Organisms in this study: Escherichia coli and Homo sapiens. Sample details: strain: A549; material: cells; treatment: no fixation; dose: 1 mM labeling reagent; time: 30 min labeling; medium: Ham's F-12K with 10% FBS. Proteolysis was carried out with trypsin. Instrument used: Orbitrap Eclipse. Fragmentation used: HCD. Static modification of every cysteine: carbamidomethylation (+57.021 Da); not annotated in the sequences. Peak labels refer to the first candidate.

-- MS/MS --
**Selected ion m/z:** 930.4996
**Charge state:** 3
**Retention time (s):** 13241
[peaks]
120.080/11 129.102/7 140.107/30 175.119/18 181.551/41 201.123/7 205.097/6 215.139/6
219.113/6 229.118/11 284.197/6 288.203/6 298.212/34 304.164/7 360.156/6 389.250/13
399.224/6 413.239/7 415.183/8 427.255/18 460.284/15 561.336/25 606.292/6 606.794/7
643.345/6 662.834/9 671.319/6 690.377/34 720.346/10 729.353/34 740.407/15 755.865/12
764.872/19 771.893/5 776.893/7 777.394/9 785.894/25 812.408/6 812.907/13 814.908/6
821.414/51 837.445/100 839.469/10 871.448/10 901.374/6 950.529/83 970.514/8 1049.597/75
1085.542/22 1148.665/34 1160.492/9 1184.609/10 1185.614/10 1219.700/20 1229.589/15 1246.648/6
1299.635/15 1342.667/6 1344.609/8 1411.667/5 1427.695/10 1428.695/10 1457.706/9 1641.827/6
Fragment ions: y1 at 175.119 | y2 at 288.203 | y3 at 389.250 | y4 at 460.284 | y5 at 561.336 | y6 at 690.377 | y7 at 837.445 | y8 at 950.529 | y9 at 1049.597 | y10 at 1148.665 | y11 at 1219.700 | y22++ at 1246.648 | b2 at 298.212 | b3 at 427.255 | b5 at 671.319 | b7 at 901.374 | b10 at 1229.589 | b11 at 1342.667 | b12 at 1457.706 | b12++ at 729.353 | b13++ at 785.894 | b14 at 1641.827 | b14++ at 821.414 | b10-H2O++ at 606.292 | b11-H2O++ at 662.834 | b12-H2O++ at 720.346 | b13-H2O++ at 776.893 | b14-H2O++ at 812.408 | b14-NH3++ at 812.907 | int TV at 201.123 | int TL at 215.139 | int LD at 229.118 | int LAV at 284.197 | int DLAV at 399.224 | int LDLA at 413.239 | imm(F) at 120.080 | b10-H2O++ M+1 at 606.794 | b13-H2O++ M+1 at 777.394
Interpretation: IK(+56.03)EDEDDKTVLDLAVVLFETATLR (high)
Modified residues: propionylation on K2 | Molecular formula: C124H205N29O43 | Species: Homo sapiens | Neutral mass: 2788.477 Da | Stretches of unproven order: I1-K2, D4-E5, K8-V10